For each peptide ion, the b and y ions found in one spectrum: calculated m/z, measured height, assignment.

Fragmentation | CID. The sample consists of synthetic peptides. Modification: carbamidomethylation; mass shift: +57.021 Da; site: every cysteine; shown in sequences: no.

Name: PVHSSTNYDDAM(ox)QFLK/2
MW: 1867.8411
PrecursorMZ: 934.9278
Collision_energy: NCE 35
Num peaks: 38
260.197 1 y2
334.187 80 b3
407.265 33 y3
421.219 48 b4
492.229 3 y8++
501.220 2 b9++
508.251 33 b5
535.324 44 y4
594.252 2 b11++
609.299 42 b6
667.770 10 b12++
681.306 7 y11++
682.359 41 y5
723.342 114 b7
731.799 17 b13++
753.396 197 y6
768.338 14 y13++
805.333 280 b14++
836.867 999 y14++
861.875 92 b15++
868.423 188 y7
886.401 179 y15++
886.405 179 b8
983.450 136 y8
1001.432 171 b9
1116.459 180 b10
1146.514 112 y9
1187.496 44 b11
1260.557 122 y10
1334.532 49 b12
1361.604 97 y11
1448.636 131 y12
1462.590 34 b13
1535.668 180 y13
1609.659 35 b14
1672.727 9 y14
1722.743 11 b15
1771.796 1 y15

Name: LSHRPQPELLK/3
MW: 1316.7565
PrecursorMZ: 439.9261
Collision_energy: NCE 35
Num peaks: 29
147.113 40 y1
169.595 1 b3++
187.144 1 y3++
201.123 68 b2
247.645 27 b4++
251.665 1 y4++
260.197 21 y2
296.172 3 b5++
300.192 13 y5++
338.182 15 b3
364.221 2 y6++
373.281 999 y3
408.727 6 b7++
412.747 40 y7++
490.798 88 y8++
494.283 32 b4
502.324 3 y4
529.791 162 b9++
586.333 143 b10++
591.336 2 b5
599.376 81 y5
602.844 406 y10++
719.395 17 b6
727.435 1 y6
816.448 1 b7
824.488 33 y7
945.490 8 b8
980.589 1 y8
1058.574 13 b9

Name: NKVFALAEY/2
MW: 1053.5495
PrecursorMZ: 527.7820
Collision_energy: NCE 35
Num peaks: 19
182.081 272 y1
243.145 105 b2
245.145 1 b4++
311.124 150 y2
337.205 4 b6++
342.214 112 b3
372.724 68 b7++
382.161 561 y3
437.245 323 b8++
489.282 377 b4
495.245 200 y4
560.319 225 b5
566.282 283 y5
673.403 999 b6
713.350 143 y6
744.440 463 b7
812.419 220 y7
873.483 819 b8
940.514 1 y8

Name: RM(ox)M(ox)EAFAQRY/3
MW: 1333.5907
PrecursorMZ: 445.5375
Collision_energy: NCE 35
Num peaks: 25
182.081 154 y1
226.093 31 b3++
233.624 36 y3++
269.143 148 y4++
290.615 395 b4++
304.144 50 b2
326.133 999 b5++
338.182 110 y2
342.677 407 y5++
378.195 32 y6++
399.667 669 b6++
435.186 641 b7++
451.179 37 b3
466.241 932 y3
499.215 56 b8++
516.234 12 y8++
537.278 744 y4
577.266 133 b9++
580.222 300 b4
651.259 470 b5
684.346 855 y5
755.383 21 y6
798.327 103 b6
869.364 10 b7
1031.462 1 y8